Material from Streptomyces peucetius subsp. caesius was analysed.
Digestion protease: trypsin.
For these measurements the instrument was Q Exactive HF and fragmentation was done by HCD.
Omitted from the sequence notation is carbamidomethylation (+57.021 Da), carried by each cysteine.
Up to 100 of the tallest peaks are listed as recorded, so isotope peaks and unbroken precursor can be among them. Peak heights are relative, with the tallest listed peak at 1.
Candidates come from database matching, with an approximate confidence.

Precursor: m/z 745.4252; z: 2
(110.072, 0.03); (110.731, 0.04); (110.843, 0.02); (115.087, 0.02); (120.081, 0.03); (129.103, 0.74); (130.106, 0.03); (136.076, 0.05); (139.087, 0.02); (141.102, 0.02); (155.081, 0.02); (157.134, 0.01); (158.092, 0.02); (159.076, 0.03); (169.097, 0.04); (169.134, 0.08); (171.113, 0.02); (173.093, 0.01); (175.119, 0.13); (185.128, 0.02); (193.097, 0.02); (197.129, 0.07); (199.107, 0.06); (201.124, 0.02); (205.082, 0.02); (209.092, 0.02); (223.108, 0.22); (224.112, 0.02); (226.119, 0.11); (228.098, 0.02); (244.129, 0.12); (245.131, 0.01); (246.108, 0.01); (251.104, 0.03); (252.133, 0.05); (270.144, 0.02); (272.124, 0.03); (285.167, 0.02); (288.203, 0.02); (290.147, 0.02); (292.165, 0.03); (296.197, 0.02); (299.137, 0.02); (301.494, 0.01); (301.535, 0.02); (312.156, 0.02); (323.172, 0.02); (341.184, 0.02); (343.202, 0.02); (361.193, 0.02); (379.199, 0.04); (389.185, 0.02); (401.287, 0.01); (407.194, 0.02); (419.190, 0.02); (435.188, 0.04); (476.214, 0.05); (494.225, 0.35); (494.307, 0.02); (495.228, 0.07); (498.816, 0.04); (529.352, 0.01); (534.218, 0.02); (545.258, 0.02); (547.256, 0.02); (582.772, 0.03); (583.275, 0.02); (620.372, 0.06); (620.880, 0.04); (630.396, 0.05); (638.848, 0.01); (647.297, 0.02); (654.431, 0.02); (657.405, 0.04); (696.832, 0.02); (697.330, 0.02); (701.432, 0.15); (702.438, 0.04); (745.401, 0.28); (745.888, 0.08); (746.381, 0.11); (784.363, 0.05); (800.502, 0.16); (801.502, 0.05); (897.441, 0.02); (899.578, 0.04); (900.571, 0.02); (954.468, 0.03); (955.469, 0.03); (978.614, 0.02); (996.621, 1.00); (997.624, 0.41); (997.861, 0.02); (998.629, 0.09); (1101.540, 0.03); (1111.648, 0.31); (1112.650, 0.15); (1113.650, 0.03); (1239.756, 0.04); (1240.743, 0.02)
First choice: SYKDPVVATQIIR (prob. 0.99)
Modified residues: none
Error: +3.9 ppm
Explained intensity: 62%
Protein match: Lysyl oxidase family protein (OGH68_17655, A0ABY6IB94)
Residues: 85-97
Residues the ladder does not order: S1-Y2
Annotated peaks: 136.076 = immonium Y, 155.081 = int. AT-H2O, 158.092 = y1-NH3, 169.134 = int. PV-CO, 171.113 = int. VA, 173.093 = int. AT, 175.119 = y1, 197.129 = int. PV, 223.108 = a2, 224.112 = a2 13C, 244.129 = int. KD, 245.131 = int. KD 13C, 251.104 = b2, 288.203 = y2, 292.165 = int. YK, 296.197 = int. PVV, 312.156 = int. DPV, 341.184 = int. KDP, 361.193 = b3-H2O, 379.199 = b3, 401.287 = y3, 407.194 = int. YKD, 476.214 = b4-H2O, 494.225 = b4, 495.228 = b4 13C, 498.816 = y9 2+, 529.352 = y4, 620.372 = y11 2+, 630.396 = y5, 701.432 = y6, 702.438 = y6 13C, 800.502 = y7, 801.502 = y7 13C, 899.578 = y8, 978.614 = y9-H2O, 996.621 = y9, 997.624 = y9 13C, 998.629 = y9 13C2, 1111.648 = y10, 1112.650 = y10 13C, 1113.650 = y10 13C2, 1239.756 = y11